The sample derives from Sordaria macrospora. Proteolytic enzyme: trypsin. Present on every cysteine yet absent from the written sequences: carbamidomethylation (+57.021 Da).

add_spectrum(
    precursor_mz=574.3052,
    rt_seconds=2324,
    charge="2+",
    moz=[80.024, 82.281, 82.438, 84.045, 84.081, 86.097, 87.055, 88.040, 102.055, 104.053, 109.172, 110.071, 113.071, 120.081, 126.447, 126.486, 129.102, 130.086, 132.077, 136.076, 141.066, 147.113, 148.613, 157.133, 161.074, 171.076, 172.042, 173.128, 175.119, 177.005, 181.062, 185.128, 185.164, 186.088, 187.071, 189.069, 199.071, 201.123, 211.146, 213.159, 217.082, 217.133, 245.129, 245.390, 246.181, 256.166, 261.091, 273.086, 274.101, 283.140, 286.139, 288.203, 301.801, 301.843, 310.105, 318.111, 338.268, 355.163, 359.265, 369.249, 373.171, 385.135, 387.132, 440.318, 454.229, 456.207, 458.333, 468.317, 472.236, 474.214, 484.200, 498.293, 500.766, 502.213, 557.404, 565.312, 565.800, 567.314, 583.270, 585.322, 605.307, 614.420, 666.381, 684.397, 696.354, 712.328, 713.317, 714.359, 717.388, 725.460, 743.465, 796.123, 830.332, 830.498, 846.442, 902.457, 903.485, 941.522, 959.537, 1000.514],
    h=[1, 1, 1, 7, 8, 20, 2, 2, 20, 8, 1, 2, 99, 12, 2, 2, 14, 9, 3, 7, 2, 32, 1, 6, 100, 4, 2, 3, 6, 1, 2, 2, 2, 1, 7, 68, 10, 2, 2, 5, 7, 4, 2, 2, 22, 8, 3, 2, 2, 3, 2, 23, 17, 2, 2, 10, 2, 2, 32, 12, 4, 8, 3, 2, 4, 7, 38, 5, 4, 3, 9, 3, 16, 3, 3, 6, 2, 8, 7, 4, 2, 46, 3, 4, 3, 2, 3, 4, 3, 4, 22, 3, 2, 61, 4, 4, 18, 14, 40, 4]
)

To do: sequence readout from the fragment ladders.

A precursor at m/z 574.3052 with charge 2+ means a neutral mass of 1146.596 Da.

y series from the C-terminal end, starting value H2O + H+ (19.018):
y1 147.113: +128.095 = K
y2 246.181: +99.068 = V
y3 359.265: +113.084 = L/I
y4 458.333: +99.068 = V
y5 557.404: +99.071 = V
y6 614.420: +57.016 = G
y7 743.465: +129.045 = E
y8 830.498: +87.033 = S
y9 959.537: +129.039 = E
Gap between the last y ion and the whole peptide (MH+): 188.07 = a gap, perhaps G + M, or S + T

From a start of one proton (1.007), the b ions read from the N-terminal end:
b2 189.069: +188.062 = a gap, perhaps G + M, or S + T
b3 318.111: +129.042 = E

Together the steps give {188.062}ESEGVVLVK, with each open stretch written as its mass. Each L may be isoleucine.

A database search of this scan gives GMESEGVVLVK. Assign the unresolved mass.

188.062 Da is GM, whose residues add up to 188.062.
The whole peptide comes to 1146.595 Da, against 1146.596 measured.

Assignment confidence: 99%
Peak identities: 84.045 = imm E-18, 84.081 = imm K-17, 86.097 = imm L/I, 102.055 = imm E, 104.053 = imm M, 129.102 = y1-18, 130.086 = y1-17, 147.113 = y1, 161.074 = a2, 185.164 = VL-28 internal, 187.071 = EG internal, 189.069 = b2, 199.071 = ES-18 internal, 213.159 = VL internal, 217.082 = ES internal, 246.181 = y2, 256.166 = GVV internal, 261.091 = ME internal, 274.101 = SEG internal, 286.139 = EGV internal, 318.111 = b3, 359.265 = y3, 369.249 = GVVL internal, 373.171 = SEGV internal, 387.132 = b4-18, 458.333 = y4, 557.404 = y5, 614.420 = y6, 725.460 = y7-18, 743.465 = y7, 830.498 = y8, 941.522 = y9-18, 959.537 = y9